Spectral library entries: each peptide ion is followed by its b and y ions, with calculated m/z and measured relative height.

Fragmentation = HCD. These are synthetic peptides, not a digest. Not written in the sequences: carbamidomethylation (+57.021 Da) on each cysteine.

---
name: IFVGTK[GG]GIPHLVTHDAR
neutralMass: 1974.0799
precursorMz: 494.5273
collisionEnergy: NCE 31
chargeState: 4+
mz: [175.119,246.156,249.625,261.160,316.839,349.189,349.683,360.228,361.183,406.225,417.250,474.754,486.604,498.242,518.297,520.286,523.281,539.294,572.316,579.823,599.290,608.333,621.339,698.358,729.402,760.435,779.926,808.437,811.442,817.457,857.971,948.501,1045.554,1215.659]
intensity: [90,920,20,770,20,170,50,40,100,130,40,220,120,150,50,340,1000,380,640,70,490,590,110,640,280,20,150,670,450,70,30,80,290,30]
label: ["y1","y2","y4^2","b2","y8^3","y9^3","y6^2","b3","y3","y7^2","b4","y8^2","y12^3","y4","b5","y13^3","y9^2","y14^3","y15^3","y10^2","y5","y11^2","y16^3","y6","y12^2","b6","y13^2","y14^2","y7","b7","y15^2","y8","y9","y11"]

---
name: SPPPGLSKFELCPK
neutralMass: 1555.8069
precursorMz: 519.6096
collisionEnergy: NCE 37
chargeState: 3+
mz: [147.113,185.092,244.166,282.145,404.196,461.247,504.763,517.280,549.303,561.305,589.816,638.342,646.323,686.868,793.391,921.486,1008.518,1121.602,1178.624,1275.677]
intensity: [160,490,1000,80,290,40,60,200,10,50,180,890,220,890,410,120,240,40,110,140]
label: ["y1","b2","y2","b3","y3","y7^2","y8^2","y4","b6","y9^2","y10^2","y11^2","y5","y12^2","y6","y7","y8","y9","y10","y11"]

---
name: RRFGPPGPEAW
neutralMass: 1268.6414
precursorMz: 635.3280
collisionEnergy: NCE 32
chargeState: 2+
mz: [205.097,276.134,313.210,356.206,384.717,433.243,460.278,497.764,502.230,517.299,533.283,559.251,656.304,753.357,768.426,810.378,957.446,994.522,1113.548]
intensity: [210,150,60,40,60,40,20,1000,90,70,220,20,120,220,30,50,20,20,40]
label: ["y1","y2","b2","b6^2","b7^2","b8^2","b3","b9^2","y4","b4","b10^2","y5","y6","y7","b7","y8","y9","b9","y10"]

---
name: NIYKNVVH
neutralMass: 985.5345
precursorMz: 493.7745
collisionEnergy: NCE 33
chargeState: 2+
mz: [156.077,228.134,255.145,298.679,354.214,380.211,391.198,436.753,468.257,519.293,596.352,633.336,732.404,759.415,831.472,872.499]
intensity: [1000,230,180,20,60,140,60,80,180,20,210,80,100,470,30,10]
label: ["y1","b2","y2","y5^2","y3","y6^2","b3","y7^2","y4","b4","y5","b5","b6","y6","b7","y7"]

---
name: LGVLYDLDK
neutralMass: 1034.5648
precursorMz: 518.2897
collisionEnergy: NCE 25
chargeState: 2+
mz: [147.113,171.113,262.140,270.181,375.224,383.265,383.703,433.237,490.251,546.329,653.314,661.356,766.398,865.467,889.467,922.488]
intensity: [20,240,40,450,50,90,20,190,120,20,770,20,1000,320,10,670]
label: ["y1","b2","y2","b3","y3","b4","y6^2","y7^2","y4","b5","y5","b6","y6","y7","b8","y8"]